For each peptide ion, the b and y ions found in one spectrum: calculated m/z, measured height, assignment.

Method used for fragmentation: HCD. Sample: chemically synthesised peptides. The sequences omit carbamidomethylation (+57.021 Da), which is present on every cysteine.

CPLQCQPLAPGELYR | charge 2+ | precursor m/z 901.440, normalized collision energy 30
175.119(50) y(1)
258.091(60) b(2)
338.182(30) y(2)
371.175(430) b(3)
451.266(50) y(3)
499.233(250) b(4)
637.330(10) y(5)
652.327(40) y(11)++
659.264(110) b(5)
716.356(10) y(12)++
734.383(759) y(6)
787.323(150) b(6)
805.420(220) y(7)
821.424(70) y(14)++
918.504(70) y(8)
997.459(50) b(8)
1015.557(999) y(9)
1068.496(100) b(9)
1143.616(210) y(10)
1303.646(400) y(11)
1431.705(180) y(12)
1544.789(60) y(13)

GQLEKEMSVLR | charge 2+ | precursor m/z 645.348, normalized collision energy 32
175.119(270) y(1)
186.087(999) b(2)
288.203(80) y(2)
299.171(280) b(3)
387.271(50) y(3)
428.214(60) b(4)
431.744(210) y(7)++
474.303(200) y(4)
496.266(80) y(8)++
552.808(310) y(9)++
605.344(460) y(5)
616.837(60) y(10)++
685.352(80) b(6)
734.387(789) y(6)
816.392(20) b(7)
862.482(819) y(7)
991.524(699) y(8)
1002.492(30) b(9)
1104.608(490) y(9)

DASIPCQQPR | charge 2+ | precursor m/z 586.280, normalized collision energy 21
187.071(30) b(2)
272.172(30) y(2)
274.103(160) b(3)
387.187(140) b(4)
393.190(350) y(6)++
400.230(10) y(3)
449.732(70) y(7)++
493.248(30) y(8)++
688.320(10) y(5)
785.372(999) y(6)
898.456(20) y(7)
985.488(10) y(8)

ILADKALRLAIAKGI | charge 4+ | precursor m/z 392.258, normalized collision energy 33
132.102(529) y(1)
189.123(799) y(2)
227.175(240) b(2)
251.173(30) y(5)++
298.213(60) b(3)
317.218(869) y(3)
385.264(310) y(11)+++
388.255(539) y(4)
421.285(110) y(8)++
423.606(490) y(12)+++
441.282(420) b(8)++
447.286(929) y(13)+++
477.827(480) y(9)++
478.977(50) b(14)+++
484.980(619) y(14)+++
501.340(140) y(5)
513.345(999) y(10)++
533.343(140) b(10)++
577.393(649) y(11)++
634.906(559) y(12)++
670.425(609) y(13)++
685.461(190) y(7)
841.562(90) y(8)
881.557(320) b(8)
1025.683(180) y(10)
1065.678(110) b(10)

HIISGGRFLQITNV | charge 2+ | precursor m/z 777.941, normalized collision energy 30
232.129(90) y(2)
251.150(999) b(2)
333.177(80) y(3)
364.234(210) b(3)
555.314(330) b(10)++
611.856(250) b(11)++
662.380(210) b(12)++
719.402(160) b(13)++
981.563(80) b(9)
1104.616(120) y(10)
1109.621(110) b(10)
1191.648(370) y(11)
1222.705(100) b(11)
1304.732(959) y(12)
1323.753(50) b(12)
1417.816(120) y(13)

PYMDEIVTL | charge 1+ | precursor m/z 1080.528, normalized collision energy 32
233.150(30) y(2)
261.123(679) b(2)
392.164(280) b(3)
507.191(809) b(4)
636.233(999) b(5)
749.317(310) b(6)
848.386(30) b(7)

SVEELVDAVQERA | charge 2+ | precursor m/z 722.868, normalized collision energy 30
187.108(350) b(2)
246.156(80) y(2)
316.150(210) b(3)
375.199(100) y(3)
444.233(10) y(8)++
445.193(380) b(4)
503.257(300) y(4)
558.277(180) b(5)
602.326(220) y(5)
629.817(10) y(11)++
657.345(40) b(6)
673.363(370) y(6)
772.372(30) b(7)
788.390(999) y(7)
843.409(30) b(8)
887.458(829) y(8)
1000.542(360) y(9)
1129.585(220) y(10)
1258.627(200) y(11)

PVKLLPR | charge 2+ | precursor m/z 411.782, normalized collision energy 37
175.119(210) y(1)
197.128(130) b(2)
272.172(280) y(2)
313.721(40) y(5)++
325.223(30) b(3)
385.256(240) y(3)
438.307(20) b(4)
498.340(699) y(4)
626.435(999) y(5)
725.503(380) y(6)

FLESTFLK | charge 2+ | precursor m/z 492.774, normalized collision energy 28
147.113(70) y(1)
260.197(60) y(2)
261.160(230) b(2)
390.202(30) b(3)
407.265(50) y(3)
419.239(20) y(7)++
508.313(40) y(4)
578.282(30) b(5)
595.345(250) y(5)
724.388(999) y(6)
837.472(330) y(7)

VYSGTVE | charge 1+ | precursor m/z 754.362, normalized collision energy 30
148.060(136) y(1)
247.129(379) y(2)
263.139(303) b(2)
348.177(166) y(3)
350.171(212) b(3)
405.198(288) y(4)
407.193(76) b(4)
492.230(908) y(5)
508.240(999) b(5)
607.309(741) b(6)
655.293(227) y(6)

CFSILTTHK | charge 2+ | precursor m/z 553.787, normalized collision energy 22
147.113(160) y(1)
308.106(410) b(2)
385.219(40) y(3)
395.138(150) b(3)
486.267(190) y(4)
599.351(290) y(5)
712.435(180) y(6)
799.467(999) y(7)
960.461(60) b(8)

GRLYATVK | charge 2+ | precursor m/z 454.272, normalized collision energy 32
147.113(849) y(1)
214.130(50) b(2)
246.181(240) y(2)
281.161(30) b(5)++
327.214(30) b(3)
331.685(60) b(6)++
347.229(50) y(3)
418.266(30) y(4)
490.277(90) b(4)
561.314(330) b(5)
581.329(30) y(5)
662.362(999) b(6)
694.413(30) y(6)
761.430(390) b(7)